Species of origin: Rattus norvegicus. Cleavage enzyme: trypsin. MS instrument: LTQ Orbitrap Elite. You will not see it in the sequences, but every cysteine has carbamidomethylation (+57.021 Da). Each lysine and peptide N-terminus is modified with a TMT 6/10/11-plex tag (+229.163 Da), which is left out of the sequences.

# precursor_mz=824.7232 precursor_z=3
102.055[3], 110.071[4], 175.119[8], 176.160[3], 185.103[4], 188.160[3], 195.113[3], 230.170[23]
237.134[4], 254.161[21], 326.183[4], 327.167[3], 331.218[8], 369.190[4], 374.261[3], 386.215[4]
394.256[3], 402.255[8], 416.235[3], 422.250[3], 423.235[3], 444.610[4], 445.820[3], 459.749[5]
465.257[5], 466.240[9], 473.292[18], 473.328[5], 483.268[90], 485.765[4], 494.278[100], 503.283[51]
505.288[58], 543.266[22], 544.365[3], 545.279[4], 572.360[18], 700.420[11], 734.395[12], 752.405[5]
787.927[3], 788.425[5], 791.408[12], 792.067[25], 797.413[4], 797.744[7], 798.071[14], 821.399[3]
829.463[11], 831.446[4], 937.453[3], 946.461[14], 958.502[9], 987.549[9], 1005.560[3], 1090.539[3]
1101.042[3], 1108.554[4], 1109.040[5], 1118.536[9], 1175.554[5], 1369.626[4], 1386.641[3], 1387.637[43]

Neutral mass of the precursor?
Taking the proton mass 1.00728 off the m/z and then multiplying by 3 gives 2471.148 Da.

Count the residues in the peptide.
21 residues long.

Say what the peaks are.
y_1+ 175.119, y_4+ 386.215, y_5+ 483.268, y_10++ 543.266, b_1+ 331.218, b_2+ 402.255, b_3+ 473.292, b_4+ 572.360, b_5+ 700.420, b_6+ 829.463, b_7+ 958.502, b_8+ 1118.536, b_9+ 1175.554, b_11+ 1387.637, y_4-NH3+ 369.190, y_5-NH3+ 466.240, y_8-H3PO4+ 734.395, y_10-H3PO4+ 987.549, y_10-H3PO4++ 494.278, b_11-H2O+ 1369.626, b_16-H3PO4++ 946.461, a_2+ 374.261, a_4+ 544.365, a_8+ 1090.539, parent-H3PO4+++ 792.067, internal PP 195.113, internal PR 254.161, internal PRPA 422.250, E immonium 102.055, whole tag 230.170

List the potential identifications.
TAAVQEECGPDPRPAT(ph)PPGGR
Confidence: high, 99%